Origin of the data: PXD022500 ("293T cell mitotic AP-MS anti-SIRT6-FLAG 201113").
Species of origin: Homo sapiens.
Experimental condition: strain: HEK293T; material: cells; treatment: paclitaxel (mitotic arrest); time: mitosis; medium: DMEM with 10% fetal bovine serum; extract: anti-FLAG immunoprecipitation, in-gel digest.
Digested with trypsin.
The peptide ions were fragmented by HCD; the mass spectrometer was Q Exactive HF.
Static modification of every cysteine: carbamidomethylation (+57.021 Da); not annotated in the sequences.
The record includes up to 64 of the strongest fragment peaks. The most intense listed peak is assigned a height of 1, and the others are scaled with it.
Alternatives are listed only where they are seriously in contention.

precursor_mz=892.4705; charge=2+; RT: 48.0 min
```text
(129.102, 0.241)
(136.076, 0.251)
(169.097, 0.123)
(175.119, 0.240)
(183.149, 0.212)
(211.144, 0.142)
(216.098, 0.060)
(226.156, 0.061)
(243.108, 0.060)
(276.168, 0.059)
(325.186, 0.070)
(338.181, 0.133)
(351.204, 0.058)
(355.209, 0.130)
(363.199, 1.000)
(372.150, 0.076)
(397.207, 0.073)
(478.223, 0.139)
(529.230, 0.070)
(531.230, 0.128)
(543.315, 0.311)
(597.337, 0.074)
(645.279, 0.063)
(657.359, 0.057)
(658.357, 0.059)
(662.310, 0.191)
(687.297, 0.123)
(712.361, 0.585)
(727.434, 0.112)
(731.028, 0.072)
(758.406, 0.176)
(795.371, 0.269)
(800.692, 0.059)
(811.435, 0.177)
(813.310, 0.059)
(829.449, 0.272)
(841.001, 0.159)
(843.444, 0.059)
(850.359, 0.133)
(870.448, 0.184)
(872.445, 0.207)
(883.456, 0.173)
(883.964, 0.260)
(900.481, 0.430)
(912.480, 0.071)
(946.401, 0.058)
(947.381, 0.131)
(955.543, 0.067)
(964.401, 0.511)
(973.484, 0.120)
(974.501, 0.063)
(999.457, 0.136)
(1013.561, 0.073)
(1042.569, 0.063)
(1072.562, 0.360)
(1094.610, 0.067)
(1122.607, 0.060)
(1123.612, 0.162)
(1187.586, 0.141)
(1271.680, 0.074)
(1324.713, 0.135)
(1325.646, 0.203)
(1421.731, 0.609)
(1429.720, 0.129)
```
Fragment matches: 175.119 -> y1; 276.168 -> y2; 363.199 -> y3; 478.223 -> y4; 662.310 -> y6; 872.445 -> y8; 973.484 -> y9; 1072.562 -> y10; 1187.586 -> y11; 1429.720 -> y13; 355.209 -> b3; 597.337 -> b5; 712.361 -> b6; 811.435 -> b7; 912.480 -> b8; 1122.607 -> b10; 1421.731 -> b13; 645.279 -> y6-17; 338.181 -> b3-17; 883.456 -> precursor-18^2+; 183.149 -> int PI-28; 211.144 -> int PI; 883.964 -> precursor-18^2+ iso1
Call: [Formyl]-IGRIEDVTPIPSDSTR, probability 85%
Error: +8.5 ppm
Explained intensity: 49%
Cleavages seen: 10 of 15
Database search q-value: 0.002
Observed mass: 1782.926 Da